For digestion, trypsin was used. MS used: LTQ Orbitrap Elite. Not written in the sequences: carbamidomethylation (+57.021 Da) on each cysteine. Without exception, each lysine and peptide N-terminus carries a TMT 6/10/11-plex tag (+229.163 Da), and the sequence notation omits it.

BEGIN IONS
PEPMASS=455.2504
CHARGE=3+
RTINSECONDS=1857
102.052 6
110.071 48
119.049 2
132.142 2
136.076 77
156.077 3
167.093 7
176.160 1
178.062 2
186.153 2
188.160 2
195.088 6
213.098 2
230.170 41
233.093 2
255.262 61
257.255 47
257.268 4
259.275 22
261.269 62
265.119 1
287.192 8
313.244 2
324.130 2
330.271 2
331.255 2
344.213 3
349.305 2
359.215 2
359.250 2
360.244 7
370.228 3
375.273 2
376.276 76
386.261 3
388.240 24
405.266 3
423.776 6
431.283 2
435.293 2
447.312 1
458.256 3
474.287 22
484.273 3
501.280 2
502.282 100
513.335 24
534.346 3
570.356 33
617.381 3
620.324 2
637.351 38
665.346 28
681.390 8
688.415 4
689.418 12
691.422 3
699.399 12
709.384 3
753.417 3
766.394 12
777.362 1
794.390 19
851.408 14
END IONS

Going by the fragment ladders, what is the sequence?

The precursor m/z of 455.2504 at charge 3+ translates to a neutral mass of 1362.729 Da.

Here is the y series, read from the C-terminus and starting from water plus a proton (19.018):
y1 376.276: +357.258 = K(+229.16)
y2 513.335: +137.059 = H
y3 570.356: +57.021 = G
y4 699.399: +129.043 = E
Gap from the last y ion to MH+: 664.34 = unidentified residues

Series: b; read from: N-terminus; start: a proton (1.007):
b1 287.192: +286.185 = G with the terminal +229.16
b2 388.240: +101.048 = T
b3 502.282: +114.042 = N
b4 665.346: +163.064 = Y
b5 794.390: +129.044 = E
b6 851.408: +57.018 = G
Last b -> MH+ - H2O (whole peptide): 494.32 = a gap (could be H + K(+229.16), in either order)

The sequence assigned to this spectrum is GTNYEGHK, and its computed mass is 1362.730 Da.

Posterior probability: 99%
Peak identities: 110.071 [imm H]; 136.076 [imm Y]; 167.093 [int GH-CO]; 195.088 [int GH]; 230.170 [whole tag]; 287.192 [b1+]; 324.130 [int EGH]; 359.250 [y1-NH3+]; 360.244 [a2+]; 370.228 [b2-H2O+]; 376.276 [y1+]; 388.240 [b2+]; 474.287 [a3+]; 484.273 [b3-H2O+]; 502.282 [b3+]; 513.335 [y2+]; 570.356 [y3+]; 637.351 [a4+]; 665.346 [b4+]; 681.390 [y4-H2O+]; 699.399 [y4+]; 766.394 [a5+]; 777.362 [b5-NH3+]; 794.390 [b5+]; 851.408 [b6+]